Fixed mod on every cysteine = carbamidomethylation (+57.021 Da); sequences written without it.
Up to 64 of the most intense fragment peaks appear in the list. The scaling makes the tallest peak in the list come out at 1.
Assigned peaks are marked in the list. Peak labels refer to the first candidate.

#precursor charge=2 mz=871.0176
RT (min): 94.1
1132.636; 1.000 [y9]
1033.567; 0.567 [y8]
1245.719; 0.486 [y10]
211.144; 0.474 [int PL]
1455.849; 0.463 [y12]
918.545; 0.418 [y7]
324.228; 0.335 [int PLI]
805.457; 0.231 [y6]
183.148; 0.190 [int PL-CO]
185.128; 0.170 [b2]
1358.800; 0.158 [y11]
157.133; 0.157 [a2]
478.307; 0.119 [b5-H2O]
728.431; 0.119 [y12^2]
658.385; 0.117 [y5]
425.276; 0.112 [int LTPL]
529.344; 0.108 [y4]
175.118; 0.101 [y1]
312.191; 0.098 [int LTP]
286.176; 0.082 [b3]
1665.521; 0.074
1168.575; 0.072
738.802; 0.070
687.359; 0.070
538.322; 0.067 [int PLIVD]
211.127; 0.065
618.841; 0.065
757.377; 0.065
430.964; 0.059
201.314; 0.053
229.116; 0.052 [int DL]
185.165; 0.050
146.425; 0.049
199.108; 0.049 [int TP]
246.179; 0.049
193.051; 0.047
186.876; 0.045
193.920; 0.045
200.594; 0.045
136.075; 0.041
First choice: ALTPLIVDLFEQILR
ID confidence: 0.99
Not ruled out: none found
Precursor error: +1.2 ppm | Matched intensity: 85% | Cleavages seen: 11 of 14 | Protein's organism: Pseudoramibacter alactolyticus | Measured neutral mass: 1740.021 Da | Residues whose order the peaks leave open: A1-L2, Q12-L14

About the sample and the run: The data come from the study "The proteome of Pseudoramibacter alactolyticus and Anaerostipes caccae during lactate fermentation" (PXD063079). Species listed for the study: Anaerostipes caccae and Pseudoramibacter alactolyticus. Sample conditions: material: cells; time: mid-exponential phase. Cleaved with trypsin. These are HCD spectra acquired on Q Exactive.